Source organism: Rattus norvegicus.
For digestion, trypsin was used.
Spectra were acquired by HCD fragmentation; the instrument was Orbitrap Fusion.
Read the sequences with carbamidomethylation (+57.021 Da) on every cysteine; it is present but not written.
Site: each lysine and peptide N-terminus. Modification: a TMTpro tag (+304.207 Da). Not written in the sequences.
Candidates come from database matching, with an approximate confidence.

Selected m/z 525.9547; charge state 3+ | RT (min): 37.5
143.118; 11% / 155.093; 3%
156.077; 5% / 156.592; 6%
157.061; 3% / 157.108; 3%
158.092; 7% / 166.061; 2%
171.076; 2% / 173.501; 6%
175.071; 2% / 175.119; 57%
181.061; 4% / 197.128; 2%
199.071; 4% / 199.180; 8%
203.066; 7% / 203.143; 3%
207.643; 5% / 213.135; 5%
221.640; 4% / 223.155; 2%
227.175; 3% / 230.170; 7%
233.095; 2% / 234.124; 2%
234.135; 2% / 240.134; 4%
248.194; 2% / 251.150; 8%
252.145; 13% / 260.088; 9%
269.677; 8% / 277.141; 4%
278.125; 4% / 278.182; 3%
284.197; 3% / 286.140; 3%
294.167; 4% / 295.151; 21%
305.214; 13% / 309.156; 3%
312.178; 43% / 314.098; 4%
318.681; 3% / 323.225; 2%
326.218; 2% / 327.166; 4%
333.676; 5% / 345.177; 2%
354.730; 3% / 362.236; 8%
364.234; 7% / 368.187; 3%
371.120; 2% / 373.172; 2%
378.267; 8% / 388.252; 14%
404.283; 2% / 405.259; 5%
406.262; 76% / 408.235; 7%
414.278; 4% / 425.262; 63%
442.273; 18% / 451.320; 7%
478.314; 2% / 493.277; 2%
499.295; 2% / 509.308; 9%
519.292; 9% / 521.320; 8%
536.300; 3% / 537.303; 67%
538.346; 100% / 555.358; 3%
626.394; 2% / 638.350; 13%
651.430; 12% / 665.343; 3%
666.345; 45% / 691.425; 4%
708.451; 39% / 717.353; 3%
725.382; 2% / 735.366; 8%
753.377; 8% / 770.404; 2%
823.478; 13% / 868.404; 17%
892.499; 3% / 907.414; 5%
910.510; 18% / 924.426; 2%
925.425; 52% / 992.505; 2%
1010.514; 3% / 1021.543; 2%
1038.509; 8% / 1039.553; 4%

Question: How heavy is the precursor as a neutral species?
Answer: 1574.842 Da = 3 × (m/z − 1.00728).

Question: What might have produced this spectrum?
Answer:
* TMESDGILLHR	99%

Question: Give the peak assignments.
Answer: 156.59 y2^2+; 157.11 y1-H2O; 158.09 y1-NH3; 175.07 int SD-CO; 175.12 y1; 199.18 int IL-CO; 203.07 int SD; 213.14 y3^2+; 223.16 int LH-CO; 227.18 int IL; 251.15 int LH; 260.09 int SDG; 269.68 y4^2+; 284.20 int GIL; 286.14 int DGI; 294.17 y2-H2O; 295.15 y2-NH3; 305.21 tag ion; 312.18 y2; 326.22 y5^2+; 354.73 y6^2+; 364.23 int LLH; 373.17 int SDGI; 378.27 a1; 406.26 b1; 408.24 y3-NH3; 425.26 y3; 509.31 a2; 519.29 b2-H2O; 521.32 y4-NH3; 537.30 b2; 538.35 y4; 638.35 a3; 651.43 y5; 666.35 b3; 691.43 y6-NH3; 708.45 y6; 725.38 a4; 735.37 b4-H2O; 753.38 b4; 823.48 y7; 868.40 b5; 892.50 y8-H2O; 907.41 b6-H2O; 910.51 y8; 925.43 b6; 1010.51 a7; 1021.54 y9-H2O; 1038.51 b7; 1039.55 y9

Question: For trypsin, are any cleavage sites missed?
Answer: No missed cleavages.

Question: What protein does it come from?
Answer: Contactin associated protein family member 4 (Cntnap4, A0ABK0L7V6), residues 250 to 260.

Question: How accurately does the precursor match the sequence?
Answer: Theoretical m/z 525.9543; mass error +0.7 ppm.